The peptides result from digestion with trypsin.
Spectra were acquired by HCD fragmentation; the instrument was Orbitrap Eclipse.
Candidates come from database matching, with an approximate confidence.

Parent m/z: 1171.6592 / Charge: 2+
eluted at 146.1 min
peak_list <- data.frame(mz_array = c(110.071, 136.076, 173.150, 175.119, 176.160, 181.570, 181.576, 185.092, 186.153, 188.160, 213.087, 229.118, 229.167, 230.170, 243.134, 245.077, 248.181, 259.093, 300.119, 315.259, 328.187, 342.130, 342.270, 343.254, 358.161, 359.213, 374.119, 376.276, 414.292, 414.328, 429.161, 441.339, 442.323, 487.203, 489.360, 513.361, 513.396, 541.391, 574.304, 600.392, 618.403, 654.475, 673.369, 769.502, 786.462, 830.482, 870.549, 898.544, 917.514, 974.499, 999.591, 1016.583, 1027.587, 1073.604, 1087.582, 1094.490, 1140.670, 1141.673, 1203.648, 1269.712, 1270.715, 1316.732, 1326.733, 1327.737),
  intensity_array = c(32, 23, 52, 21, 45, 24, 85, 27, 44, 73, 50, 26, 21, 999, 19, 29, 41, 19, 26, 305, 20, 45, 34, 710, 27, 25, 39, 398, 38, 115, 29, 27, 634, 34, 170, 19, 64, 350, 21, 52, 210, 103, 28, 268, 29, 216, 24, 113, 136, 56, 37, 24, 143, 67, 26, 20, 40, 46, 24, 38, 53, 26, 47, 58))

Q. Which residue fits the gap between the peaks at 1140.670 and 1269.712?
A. The step is 129.042; glutamate (E) has residue mass 129.043 and matches it.

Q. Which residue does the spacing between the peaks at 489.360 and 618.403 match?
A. A difference of 129.043 is observed; it matches glutamate (E), residue mass 129.043.

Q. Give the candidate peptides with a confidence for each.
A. [+229.1629]-LVVLDEELEGVSPDELK[+229.1629] (99%)

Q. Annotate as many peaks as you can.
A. 376.276 (y1+), 489.360 (y2+), 618.403 (y3+), 830.482 (y5+), 917.514 (y6+), 1016.583 (y7+), 1073.604 (y8+), 343.254 (b1+), 442.323 (b2+), 541.391 (b3+), 654.475 (b4+), 769.502 (b5+), 898.544 (b6+), 1027.587 (b7+), 1140.670 (b8+), 1269.712 (b9+), 1326.733 (b10+), 600.392 (y3-H2O+), 315.259 (a1+), 414.328 (a2+), 513.396 (a3+), 870.549 (a6+), 999.591 (a7+), 185.092 (int(SP)), 213.087 (int(PD)), 229.118 (int(LD)), 243.134 (int(EL)), 245.077 (int(DE)), 259.093 (int(EE)), 300.119 (int(SPD)), 328.187 (int(VLD)), 342.130 (int(PDE)), 358.161 (int(LDE)), 374.119 (int(DEE)), 429.161 (int(SPDE)), 487.203 (int(LDEE)), 230.170 (cleaved tag), 1141.673 (b8+ 13C), 1270.715 (b9+ 13C), 1327.737 (b10+ 13C)

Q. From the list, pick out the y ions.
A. y1, y2, y3, y5, y6, y7 and y8.